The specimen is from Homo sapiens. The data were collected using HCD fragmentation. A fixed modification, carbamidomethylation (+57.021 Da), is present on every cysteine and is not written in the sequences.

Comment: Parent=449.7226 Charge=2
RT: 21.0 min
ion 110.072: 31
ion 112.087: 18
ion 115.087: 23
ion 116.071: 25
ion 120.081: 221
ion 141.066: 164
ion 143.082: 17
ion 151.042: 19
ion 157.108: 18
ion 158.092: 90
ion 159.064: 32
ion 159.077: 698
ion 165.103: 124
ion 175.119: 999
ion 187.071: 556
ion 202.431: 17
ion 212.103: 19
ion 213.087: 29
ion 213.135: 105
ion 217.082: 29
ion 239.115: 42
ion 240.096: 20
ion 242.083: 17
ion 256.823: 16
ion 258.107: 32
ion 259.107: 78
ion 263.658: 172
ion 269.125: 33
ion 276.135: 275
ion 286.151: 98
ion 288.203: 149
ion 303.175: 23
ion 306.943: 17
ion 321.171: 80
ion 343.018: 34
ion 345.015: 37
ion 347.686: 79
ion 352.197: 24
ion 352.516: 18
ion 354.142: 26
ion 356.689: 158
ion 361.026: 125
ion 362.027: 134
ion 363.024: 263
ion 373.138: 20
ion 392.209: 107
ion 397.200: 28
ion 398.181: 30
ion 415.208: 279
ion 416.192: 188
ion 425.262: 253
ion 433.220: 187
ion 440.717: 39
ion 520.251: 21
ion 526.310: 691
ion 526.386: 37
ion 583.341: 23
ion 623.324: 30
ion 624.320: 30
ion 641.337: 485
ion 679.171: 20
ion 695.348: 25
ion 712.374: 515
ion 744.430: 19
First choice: DAADTHLR
Estimated confidence: 99%
Modifications: none; Chemical formula: C36H59N13O14; Precursor error: +0.2 ppm; Intensity explained: 66%; Backbone bonds with an ion: 7 of 7; Neutral mass: 897.431 Da
Peak labels:
mz,ion
175.12,y1+
288.20,y2+
425.26,y3+
526.31,y4+
263.66,y4++
641.34,y5+
321.17,y5++
712.37,y6+
356.69,y6++
392.21,y7++
187.07,b2+
258.11,b3+
373.14,b4+
157.11,y1-H2O+
158.09,y1-NH3+
623.32,y5-H2O+
695.35,y6-NH3+
347.69,y6-H2O++
240.10,b3-H2O+
159.08,a2+
440.72,precursor-H2O++
115.09,AA-CO internal
143.08,AA internal
217.08,DT internal
239.12,TH internal
352.20,THL internal
354.14,DTH internal
110.07,imm(H)
112.09,imm(R-NH3)